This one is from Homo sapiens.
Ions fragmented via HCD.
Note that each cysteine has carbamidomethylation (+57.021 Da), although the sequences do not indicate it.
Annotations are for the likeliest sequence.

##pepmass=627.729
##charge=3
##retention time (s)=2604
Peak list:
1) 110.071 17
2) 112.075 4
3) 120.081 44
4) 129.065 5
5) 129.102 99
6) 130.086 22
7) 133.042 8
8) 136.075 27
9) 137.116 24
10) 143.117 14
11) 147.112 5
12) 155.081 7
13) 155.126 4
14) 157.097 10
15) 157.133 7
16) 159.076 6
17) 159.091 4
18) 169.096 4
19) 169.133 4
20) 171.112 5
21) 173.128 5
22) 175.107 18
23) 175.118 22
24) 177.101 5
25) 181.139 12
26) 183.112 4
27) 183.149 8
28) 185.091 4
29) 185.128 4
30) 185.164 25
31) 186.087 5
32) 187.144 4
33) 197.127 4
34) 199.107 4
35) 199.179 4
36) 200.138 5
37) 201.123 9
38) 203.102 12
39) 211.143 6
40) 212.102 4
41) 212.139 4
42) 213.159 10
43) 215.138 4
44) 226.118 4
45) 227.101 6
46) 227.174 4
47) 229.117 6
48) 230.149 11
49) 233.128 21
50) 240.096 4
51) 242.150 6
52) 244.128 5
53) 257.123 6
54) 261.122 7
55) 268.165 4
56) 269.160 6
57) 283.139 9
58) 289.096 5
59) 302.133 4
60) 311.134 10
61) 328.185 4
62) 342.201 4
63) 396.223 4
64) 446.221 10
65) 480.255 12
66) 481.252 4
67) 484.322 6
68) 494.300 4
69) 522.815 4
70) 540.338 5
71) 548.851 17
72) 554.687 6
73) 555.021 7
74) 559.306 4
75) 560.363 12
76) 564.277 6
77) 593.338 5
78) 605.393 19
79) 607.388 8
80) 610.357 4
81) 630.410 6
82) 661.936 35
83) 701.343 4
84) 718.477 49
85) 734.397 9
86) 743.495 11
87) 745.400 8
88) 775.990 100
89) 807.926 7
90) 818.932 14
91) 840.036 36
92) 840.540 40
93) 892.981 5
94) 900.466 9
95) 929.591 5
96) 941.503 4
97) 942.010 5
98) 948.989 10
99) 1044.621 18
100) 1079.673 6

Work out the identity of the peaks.
y1+ +R (175.118), y4+ +PLV (484.322), y9++ (548.851), y10++ +L (605.393), y11++ +I (661.936), y12++ +I (718.477), y13++ +D (775.990), y14++ +K (840.036), y14+++ (560.363), b2+ +TT (203.102), b4+ +KD (446.221), b5+ +I (559.306), y9-NH3+ (1079.673), y9-NH3++ (540.338), b2-H2O+ (185.091), b3-H2O++ (157.097), b6-NH3++ (328.185), a2+ (175.107), internal DII (342.201), imm. F (120.081), y14++ isotope (840.540)

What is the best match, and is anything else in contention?
TTKDIILPFRVIPLVR (confidence 99%)